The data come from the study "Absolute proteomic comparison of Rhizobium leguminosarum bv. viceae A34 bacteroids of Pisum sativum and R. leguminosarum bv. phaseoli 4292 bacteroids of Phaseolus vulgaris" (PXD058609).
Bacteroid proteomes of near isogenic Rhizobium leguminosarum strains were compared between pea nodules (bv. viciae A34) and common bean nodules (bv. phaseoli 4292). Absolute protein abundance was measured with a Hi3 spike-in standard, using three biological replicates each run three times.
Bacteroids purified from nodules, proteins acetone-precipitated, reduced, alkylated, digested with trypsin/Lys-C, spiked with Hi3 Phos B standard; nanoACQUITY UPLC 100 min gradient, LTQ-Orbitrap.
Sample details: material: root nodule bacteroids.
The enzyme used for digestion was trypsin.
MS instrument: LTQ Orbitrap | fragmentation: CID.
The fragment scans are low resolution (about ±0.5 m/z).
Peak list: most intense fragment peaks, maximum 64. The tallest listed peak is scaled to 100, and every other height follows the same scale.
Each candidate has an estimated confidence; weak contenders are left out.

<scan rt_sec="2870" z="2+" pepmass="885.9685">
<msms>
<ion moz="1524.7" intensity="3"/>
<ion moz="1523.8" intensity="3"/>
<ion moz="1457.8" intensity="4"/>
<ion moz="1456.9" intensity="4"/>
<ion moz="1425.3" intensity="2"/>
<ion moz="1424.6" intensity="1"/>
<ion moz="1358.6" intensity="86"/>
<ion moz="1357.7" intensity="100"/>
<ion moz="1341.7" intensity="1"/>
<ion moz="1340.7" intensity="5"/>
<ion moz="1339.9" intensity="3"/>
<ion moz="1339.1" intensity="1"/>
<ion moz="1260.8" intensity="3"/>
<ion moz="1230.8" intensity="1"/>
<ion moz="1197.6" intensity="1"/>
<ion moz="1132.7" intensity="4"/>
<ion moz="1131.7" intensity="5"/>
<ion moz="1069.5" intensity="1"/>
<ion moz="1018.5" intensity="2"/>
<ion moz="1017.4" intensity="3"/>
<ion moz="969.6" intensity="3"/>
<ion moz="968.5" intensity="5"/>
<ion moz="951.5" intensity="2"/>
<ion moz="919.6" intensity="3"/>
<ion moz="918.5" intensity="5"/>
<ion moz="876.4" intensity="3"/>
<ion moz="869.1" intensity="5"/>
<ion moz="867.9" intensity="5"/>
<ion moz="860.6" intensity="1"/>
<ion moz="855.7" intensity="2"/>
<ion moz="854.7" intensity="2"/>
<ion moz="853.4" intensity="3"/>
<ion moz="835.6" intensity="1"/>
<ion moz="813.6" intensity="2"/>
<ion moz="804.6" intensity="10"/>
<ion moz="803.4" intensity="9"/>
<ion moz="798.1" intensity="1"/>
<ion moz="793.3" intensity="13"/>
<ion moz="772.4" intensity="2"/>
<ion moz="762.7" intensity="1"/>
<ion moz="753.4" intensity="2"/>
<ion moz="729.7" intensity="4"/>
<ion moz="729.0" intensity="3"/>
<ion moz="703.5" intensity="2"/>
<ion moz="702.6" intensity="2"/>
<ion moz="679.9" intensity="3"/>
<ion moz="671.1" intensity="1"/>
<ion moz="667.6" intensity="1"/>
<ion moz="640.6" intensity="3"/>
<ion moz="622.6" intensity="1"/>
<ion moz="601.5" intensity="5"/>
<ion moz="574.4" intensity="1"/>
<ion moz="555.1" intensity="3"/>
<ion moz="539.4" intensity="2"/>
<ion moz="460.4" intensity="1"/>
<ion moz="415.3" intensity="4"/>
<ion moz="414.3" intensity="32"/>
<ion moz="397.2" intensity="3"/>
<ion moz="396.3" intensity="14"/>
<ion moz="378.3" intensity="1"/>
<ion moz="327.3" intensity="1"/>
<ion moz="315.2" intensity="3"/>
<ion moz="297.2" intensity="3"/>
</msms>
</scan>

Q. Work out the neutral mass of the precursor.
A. M = (m/z − 1.00728) × 2 = 1769.922 Da.

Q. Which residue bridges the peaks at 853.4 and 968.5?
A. Gap 115.1: aspartate (D), residue mass 115.0.

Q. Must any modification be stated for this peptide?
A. No.

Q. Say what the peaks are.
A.
| m/z | ion |
|---|---|
| 574.4 | y5 |
| 803.4 | y8 +TGA |
| 918.5 | y9 +D |
| 1017.4 | y10 +V |
| 1131.7 | y11 +N |
| 1260.8 | y12 +E |
| 1357.7 | y13 +P |
| 729.0 | y14²⁺ +V |
| 793.3 | y15²⁺ +K |
| 315.2 | b3 +GEK |
| 414.3 | b4 +V |
| 853.4 | b8 |
| 968.5 | b9 +D |
| 1069.5 | b10 +T |
| 1197.6 | b12 +GA |
| 1523.8 | b15 +NLV |
| 1340.7 | y13-NH3 |
| 297.2 | b3-H2O |
| 396.3 | b4-H2O |
| 951.5 | b9-NH3 |
| 804.6 | b16-NH3²⁺ |
| 415.3 | b4 iso1 |
| 919.6 | y9 iso1 |
| 969.6 | b9 iso1 |
| 1018.5 | y10 iso1 |
| 1132.7 | y11 iso1 |
| 1341.7 | y13-NH3 iso1 |
| 1358.6 | y13 iso1 |
| 1524.7 | b15 iso1 |

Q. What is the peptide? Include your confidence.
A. GEKVPENVDTGANLVTK
Reliability: confident, 99%

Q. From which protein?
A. Periplasmic binding protein domain family protein (DLJ82_3494, A0A2Z4YLW3, Rhizobium leguminosarum), residues 296 to 312 (shared; other genes: 2).